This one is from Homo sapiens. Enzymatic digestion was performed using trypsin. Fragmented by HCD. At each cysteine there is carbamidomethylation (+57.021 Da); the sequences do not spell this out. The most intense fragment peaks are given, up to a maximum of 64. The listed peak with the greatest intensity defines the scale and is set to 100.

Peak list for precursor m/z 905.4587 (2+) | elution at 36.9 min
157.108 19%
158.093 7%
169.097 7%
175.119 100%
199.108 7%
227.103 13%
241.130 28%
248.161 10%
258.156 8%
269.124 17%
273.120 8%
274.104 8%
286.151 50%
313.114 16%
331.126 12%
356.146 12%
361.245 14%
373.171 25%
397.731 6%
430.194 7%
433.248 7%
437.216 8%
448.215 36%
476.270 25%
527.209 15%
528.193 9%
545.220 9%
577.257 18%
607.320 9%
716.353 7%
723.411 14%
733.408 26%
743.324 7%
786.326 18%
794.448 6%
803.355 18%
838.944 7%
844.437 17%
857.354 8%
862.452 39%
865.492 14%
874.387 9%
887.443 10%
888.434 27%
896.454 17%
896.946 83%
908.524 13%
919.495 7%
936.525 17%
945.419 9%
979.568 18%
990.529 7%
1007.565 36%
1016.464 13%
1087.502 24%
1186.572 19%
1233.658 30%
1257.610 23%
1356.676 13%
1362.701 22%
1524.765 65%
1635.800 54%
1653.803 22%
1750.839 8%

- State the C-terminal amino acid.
  Residue: arginine (R).

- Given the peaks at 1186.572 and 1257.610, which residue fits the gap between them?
  The residue matching the gap of 71.038 is alanine (A), residue mass 71.037.

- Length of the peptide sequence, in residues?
  The peptide has 18 residues.

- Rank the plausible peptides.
  REPAVAVAAAAPEESADR
Match confidence: 99%

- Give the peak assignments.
  175.119: y1, 448.215: y4, 577.257: y5, 803.355: y7, 874.387: y8, 945.419: y9, 1016.464: y10, 1087.502: y11, 1186.572: y12, 1257.610: y13, 1356.676: y14, 1524.765: y16, 1653.803: y17, 286.151: b2, 723.411: b7, 794.448: b8, 865.492: b9, 433.248: b9++, 936.525: b10, 1007.565: b11, 1233.658: b13, 1362.701: b14, 1635.800: b17, 157.108: y1-H2O, 158.093: y1-NH3, 273.120: y2-NH3, 786.326: y7-NH3, 269.124: b2-NH3, 437.216: b4-NH3, 607.320: b6-NH3, 919.495: b10-NH3, 990.529: b11-NH3, 258.156: a2, 979.568: a11, 896.454: precursor-H2O++, 896.946: precursor-NH3++, 169.097: PA internal, 199.108: EP-CO internal, 227.103: EP internal, 274.104: SAD internal, 356.146: PEE internal